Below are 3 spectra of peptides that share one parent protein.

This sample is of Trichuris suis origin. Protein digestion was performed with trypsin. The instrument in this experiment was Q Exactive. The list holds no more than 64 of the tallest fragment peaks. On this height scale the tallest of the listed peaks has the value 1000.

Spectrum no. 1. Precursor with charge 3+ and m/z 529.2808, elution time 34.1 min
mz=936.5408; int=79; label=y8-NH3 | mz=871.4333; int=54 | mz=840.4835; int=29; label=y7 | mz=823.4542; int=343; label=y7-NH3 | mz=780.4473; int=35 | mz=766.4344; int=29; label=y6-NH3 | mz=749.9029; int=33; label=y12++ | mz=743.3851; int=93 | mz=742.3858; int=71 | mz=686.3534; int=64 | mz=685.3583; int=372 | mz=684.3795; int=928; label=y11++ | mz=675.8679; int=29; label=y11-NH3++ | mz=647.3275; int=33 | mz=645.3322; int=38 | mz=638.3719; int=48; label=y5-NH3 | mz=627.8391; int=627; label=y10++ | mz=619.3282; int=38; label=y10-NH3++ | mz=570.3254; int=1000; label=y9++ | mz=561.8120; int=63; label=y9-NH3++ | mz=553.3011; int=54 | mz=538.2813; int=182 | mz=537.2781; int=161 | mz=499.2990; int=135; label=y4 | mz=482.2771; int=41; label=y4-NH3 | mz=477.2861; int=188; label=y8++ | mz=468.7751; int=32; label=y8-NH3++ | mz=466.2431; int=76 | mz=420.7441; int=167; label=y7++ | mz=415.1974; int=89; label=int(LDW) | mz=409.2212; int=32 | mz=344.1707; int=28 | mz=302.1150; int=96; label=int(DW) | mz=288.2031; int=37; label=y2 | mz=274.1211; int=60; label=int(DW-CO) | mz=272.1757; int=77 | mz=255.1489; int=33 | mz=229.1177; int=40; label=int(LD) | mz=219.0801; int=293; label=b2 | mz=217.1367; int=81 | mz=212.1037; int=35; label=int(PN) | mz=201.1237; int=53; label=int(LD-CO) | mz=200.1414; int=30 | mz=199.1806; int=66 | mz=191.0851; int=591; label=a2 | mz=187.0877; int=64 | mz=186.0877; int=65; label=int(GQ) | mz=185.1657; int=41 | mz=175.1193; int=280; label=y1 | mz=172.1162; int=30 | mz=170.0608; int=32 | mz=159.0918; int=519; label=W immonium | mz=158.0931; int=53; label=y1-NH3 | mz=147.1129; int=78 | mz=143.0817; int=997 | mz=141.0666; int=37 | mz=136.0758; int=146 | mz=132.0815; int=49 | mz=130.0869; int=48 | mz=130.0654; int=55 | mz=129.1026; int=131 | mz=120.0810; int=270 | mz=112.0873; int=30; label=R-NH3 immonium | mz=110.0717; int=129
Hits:
* SMLDWIGQRPNLR (confidence 99%)

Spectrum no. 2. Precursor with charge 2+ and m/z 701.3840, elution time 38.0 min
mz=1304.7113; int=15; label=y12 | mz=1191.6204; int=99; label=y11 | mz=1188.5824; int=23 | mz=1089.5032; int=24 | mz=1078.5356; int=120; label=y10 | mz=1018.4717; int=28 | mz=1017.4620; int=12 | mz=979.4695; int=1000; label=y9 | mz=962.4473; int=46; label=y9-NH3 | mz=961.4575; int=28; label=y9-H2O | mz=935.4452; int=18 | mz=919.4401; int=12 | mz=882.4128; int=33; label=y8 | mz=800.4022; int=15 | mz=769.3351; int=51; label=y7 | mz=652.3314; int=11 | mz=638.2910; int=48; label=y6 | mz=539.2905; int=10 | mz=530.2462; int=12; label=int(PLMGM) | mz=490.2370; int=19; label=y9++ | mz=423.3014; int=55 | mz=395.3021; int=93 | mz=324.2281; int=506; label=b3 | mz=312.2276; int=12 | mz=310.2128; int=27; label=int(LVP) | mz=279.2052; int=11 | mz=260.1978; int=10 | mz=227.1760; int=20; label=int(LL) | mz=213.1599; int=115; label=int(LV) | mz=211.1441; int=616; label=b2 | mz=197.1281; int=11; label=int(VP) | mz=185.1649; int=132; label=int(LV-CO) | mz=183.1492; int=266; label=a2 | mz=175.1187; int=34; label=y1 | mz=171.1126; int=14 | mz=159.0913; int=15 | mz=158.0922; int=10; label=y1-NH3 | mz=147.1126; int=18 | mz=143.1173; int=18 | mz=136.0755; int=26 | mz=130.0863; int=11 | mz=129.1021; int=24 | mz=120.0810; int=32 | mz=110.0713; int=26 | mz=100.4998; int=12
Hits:
* PLLVPLMGMTSSR (confidence 99%)

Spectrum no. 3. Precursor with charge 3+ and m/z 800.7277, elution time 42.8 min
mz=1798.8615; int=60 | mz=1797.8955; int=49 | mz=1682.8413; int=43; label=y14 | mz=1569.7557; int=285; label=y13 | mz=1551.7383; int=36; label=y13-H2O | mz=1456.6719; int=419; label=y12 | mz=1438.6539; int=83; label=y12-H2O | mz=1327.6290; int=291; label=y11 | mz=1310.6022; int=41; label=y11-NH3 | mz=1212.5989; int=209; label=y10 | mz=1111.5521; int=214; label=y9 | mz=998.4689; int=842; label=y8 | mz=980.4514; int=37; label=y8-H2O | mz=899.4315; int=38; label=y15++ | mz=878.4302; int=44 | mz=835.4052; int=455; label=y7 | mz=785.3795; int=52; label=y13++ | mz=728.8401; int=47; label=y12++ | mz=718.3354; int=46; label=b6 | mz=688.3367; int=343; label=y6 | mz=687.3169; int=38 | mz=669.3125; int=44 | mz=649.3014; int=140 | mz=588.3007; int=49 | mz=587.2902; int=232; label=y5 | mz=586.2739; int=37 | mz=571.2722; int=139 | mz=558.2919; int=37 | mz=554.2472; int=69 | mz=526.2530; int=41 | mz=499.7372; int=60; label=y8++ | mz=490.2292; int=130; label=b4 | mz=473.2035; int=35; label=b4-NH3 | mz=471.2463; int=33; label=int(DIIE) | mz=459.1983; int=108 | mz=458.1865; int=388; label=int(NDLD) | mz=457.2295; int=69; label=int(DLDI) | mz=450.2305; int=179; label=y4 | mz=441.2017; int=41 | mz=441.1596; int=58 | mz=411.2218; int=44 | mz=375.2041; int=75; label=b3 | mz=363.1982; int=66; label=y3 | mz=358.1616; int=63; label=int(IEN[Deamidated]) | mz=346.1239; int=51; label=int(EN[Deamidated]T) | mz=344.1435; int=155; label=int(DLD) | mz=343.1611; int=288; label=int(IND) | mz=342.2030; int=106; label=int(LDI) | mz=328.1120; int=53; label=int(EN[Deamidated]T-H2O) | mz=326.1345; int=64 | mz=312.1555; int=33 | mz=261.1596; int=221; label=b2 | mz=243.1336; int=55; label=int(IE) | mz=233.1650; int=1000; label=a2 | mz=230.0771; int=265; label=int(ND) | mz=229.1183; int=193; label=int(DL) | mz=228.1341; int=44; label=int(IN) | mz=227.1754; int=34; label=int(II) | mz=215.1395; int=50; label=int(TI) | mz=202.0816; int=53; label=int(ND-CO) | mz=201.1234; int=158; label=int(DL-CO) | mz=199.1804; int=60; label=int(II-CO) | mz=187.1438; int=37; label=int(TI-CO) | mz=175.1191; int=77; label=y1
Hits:
* FINDLDIIEN[Deamidated]TIYFTHSSTR (confidence 99%)

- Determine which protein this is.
  Strictosidine synthase conserved region domain-containing protein (M513_07435, A0A085NCC8).

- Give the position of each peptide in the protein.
  FINDLDIIENTIYFTHSSTR (200-219), SMLDWIGQRPNLR (349-361), PLLVPLMGMTSSR (371-383).

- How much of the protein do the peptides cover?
  They account for 46 of the protein's 660 residues (7%).